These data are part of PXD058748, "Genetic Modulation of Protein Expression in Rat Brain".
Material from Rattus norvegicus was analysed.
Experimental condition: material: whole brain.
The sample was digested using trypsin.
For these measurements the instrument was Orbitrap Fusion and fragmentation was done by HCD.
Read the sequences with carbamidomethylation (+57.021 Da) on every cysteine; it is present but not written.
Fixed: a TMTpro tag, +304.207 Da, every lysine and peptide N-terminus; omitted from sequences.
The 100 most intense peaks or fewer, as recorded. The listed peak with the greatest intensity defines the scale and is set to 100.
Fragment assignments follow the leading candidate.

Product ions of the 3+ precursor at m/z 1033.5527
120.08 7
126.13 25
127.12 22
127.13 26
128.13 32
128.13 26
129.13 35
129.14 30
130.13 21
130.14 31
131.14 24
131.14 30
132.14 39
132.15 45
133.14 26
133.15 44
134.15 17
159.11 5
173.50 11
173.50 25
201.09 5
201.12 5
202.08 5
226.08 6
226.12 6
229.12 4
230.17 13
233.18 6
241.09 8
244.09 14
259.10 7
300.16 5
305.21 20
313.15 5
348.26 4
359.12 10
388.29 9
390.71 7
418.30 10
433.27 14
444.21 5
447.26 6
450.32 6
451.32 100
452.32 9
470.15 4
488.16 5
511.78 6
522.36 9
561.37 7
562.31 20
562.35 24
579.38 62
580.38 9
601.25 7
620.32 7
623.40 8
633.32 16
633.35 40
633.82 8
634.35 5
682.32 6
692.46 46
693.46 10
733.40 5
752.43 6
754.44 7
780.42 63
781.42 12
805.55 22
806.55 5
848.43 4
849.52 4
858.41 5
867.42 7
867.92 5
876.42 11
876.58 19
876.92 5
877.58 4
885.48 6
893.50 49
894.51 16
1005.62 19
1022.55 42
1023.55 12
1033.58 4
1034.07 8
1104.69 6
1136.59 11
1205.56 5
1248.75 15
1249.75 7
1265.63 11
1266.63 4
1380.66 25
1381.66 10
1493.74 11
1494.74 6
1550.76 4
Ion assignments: 120.08 imm F, 126.13 reporter, 127.12 reporter, 127.13 reporter, 128.13 reporter, 128.13 reporter, 129.13 reporter, 129.14 reporter, 130.13 reporter, 130.14 reporter, 131.14 reporter, 131.14 reporter, 132.14 reporter, 132.15 reporter, 133.14 reporter, 133.15 reporter, 134.15 reporter, 201.09 internal EA, 201.12 internal DL-CO, 202.08 internal NS, 226.08 internal EN-H2O, 229.12 internal DL, 241.09 internal GNS-H2O, 244.09 internal EN, 259.10 internal GNS, 300.16 internal VEA, 305.21 tag ion, 359.12 internal NED, 433.27 b1+, 451.32 y1+, 452.32 y1+ iso1, 488.16 internal ENED, 561.37 y2-H2O+, 562.31 b2+, 562.35 y2-NH3+, 579.38 y2+, 580.38 y2+ iso1, 633.35 b3+, 634.35 b3+ iso1, 692.46 y3+, 693.46 y3+ iso1, 752.43 a4+, 780.42 b4+, 781.42 b4+ iso1, 805.55 y4+, 806.55 y4+ iso1, 876.58 y5+, 877.58 y5+ iso1, 893.50 b5+, 894.51 b5+ iso1, 1005.62 y6+, 1022.55 b6+, 1023.55 b6+ iso1, 1104.69 y7+, 1136.59 b7+, 1248.75 y9+, 1249.75 y9+ iso1, 1265.63 b8+, 1266.63 b8+ iso1, 1380.66 b9+, 1381.66 b9+ iso1, 1493.74 b10+, 1494.74 b10+ iso1, 1550.76 b11+
Rank 1: QEAFLENEDLGNSVGSVEALLQK
How sure: 99%
Close rivals: -
Bond coverage: 19 of 22 | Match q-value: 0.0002 | Residues whose order the peaks leave open: N12-V14, G15-S16